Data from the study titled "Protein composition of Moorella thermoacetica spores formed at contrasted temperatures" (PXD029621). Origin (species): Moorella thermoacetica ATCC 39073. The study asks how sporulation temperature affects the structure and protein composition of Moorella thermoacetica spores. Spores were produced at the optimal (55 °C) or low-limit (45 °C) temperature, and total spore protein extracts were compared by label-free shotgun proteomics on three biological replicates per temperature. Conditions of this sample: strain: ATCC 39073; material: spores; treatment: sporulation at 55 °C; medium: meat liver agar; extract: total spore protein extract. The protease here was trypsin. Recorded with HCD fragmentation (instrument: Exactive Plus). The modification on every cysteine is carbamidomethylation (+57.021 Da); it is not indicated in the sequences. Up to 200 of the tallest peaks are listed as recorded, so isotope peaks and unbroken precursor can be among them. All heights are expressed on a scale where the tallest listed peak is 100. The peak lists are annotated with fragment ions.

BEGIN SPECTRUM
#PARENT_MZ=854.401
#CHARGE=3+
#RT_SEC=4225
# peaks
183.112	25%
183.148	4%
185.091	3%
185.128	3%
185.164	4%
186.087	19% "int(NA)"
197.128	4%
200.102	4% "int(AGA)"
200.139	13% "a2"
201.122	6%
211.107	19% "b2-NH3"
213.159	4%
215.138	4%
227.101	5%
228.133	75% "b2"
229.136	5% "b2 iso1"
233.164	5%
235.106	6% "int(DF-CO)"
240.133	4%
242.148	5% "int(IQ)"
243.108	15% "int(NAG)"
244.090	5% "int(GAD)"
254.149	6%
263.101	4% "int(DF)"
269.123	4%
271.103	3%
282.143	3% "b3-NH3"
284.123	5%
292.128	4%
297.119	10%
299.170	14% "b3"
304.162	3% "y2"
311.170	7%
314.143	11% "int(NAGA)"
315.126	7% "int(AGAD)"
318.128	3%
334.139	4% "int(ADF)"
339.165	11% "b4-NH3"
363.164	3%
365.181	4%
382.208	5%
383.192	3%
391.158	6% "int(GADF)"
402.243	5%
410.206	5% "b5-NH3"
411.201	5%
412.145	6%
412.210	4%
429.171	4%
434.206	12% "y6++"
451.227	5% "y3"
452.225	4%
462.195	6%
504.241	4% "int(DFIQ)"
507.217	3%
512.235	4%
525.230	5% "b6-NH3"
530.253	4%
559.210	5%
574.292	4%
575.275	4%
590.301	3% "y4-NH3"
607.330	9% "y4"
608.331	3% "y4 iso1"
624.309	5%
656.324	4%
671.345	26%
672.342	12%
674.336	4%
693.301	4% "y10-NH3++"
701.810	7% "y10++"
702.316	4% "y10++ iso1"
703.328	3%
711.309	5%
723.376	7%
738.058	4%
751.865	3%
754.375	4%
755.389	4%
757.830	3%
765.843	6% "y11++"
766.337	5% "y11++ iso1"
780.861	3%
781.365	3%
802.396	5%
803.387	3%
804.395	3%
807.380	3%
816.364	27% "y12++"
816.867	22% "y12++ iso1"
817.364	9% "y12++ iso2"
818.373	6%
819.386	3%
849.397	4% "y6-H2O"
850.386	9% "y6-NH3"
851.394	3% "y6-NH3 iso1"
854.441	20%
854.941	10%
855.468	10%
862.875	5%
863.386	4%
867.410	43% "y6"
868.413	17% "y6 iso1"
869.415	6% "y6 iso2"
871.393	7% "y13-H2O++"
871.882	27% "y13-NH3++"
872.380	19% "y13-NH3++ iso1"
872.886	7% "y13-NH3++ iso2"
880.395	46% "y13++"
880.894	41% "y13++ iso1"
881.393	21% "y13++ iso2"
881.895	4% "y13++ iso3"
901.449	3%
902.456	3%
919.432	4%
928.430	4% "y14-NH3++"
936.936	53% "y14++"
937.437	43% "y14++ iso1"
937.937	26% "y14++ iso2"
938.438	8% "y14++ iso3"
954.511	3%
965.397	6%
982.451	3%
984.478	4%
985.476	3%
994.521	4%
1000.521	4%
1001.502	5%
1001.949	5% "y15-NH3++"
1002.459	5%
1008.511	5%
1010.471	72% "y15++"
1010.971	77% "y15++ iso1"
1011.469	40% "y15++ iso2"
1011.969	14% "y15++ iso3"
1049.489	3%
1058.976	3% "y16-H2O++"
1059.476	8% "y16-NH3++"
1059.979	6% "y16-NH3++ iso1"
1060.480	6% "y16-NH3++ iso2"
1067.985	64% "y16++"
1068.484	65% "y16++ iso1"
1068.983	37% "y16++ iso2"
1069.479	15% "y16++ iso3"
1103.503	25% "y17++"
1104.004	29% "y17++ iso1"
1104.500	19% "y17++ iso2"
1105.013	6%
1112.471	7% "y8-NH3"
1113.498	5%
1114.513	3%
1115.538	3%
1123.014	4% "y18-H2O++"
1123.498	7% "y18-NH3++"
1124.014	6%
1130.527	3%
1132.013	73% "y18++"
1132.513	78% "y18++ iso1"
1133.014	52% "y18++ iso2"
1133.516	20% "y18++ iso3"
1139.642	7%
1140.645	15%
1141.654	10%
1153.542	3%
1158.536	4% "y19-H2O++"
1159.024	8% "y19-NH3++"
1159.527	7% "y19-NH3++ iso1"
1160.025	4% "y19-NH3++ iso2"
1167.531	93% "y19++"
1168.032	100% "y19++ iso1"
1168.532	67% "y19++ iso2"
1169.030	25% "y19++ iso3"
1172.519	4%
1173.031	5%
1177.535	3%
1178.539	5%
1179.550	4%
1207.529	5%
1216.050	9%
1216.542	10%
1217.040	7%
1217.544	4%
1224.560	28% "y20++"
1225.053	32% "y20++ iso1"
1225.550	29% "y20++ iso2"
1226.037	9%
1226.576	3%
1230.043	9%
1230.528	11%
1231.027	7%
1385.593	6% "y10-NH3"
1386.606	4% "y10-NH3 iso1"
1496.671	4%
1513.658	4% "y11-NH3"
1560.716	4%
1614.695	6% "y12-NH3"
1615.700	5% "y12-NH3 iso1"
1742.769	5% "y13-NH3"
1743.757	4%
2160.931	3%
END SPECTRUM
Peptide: INAGADFIQTQCIFDMERFER
Confidence: confident
Other contenders: none in contention
Molecular formula: C111H169N31O35S2 | Monoisotopic mass: 2560.1839 Da | Matched intensity: 77% | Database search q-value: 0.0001 | Order not fixed by the main ion series: C12-D15, M16-E17, E20-R21